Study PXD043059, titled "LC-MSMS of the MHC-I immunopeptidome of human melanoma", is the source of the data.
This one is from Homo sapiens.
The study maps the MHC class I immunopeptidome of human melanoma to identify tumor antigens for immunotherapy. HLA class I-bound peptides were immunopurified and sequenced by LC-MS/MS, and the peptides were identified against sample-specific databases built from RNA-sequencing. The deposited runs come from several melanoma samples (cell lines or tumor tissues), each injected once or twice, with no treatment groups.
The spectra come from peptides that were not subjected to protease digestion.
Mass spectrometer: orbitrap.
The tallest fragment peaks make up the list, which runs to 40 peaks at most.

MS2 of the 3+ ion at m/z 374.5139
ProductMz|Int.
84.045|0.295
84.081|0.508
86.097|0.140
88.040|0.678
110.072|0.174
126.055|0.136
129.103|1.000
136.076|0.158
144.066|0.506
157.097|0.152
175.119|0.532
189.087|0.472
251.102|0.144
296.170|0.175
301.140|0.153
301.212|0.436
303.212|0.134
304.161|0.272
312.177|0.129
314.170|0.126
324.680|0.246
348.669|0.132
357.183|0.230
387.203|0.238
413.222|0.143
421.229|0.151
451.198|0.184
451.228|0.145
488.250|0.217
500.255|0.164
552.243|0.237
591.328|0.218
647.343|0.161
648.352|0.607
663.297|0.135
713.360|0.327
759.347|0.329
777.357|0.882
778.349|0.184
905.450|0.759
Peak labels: 84.045 -> imm. E-H2O, 84.081 -> imm. K-NH3, 88.040 -> a1, 175.119 -> y1, 189.087 -> a2, 304.161 -> y2, 451.198 -> y3, 488.250 -> y4-CH4SO, 552.243 -> y4, 713.360 -> y6-CH4SO, 759.347 -> y6-H2O, 777.357 -> y6, 905.450 -> y7
Putative peptide: DTKPQTM(ox)ER (prob. 99%)
Theoretical neutral mass: 1120.5183 Da
Precursor mass error: +1.4 ppm
Explained intensity: 47%
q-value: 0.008
Protein: ATP-binding cassette sub-family B member 6 (ABCB6, Q9NP58)
Organism: Homo sapiens
Observed mass: 1120.520 Da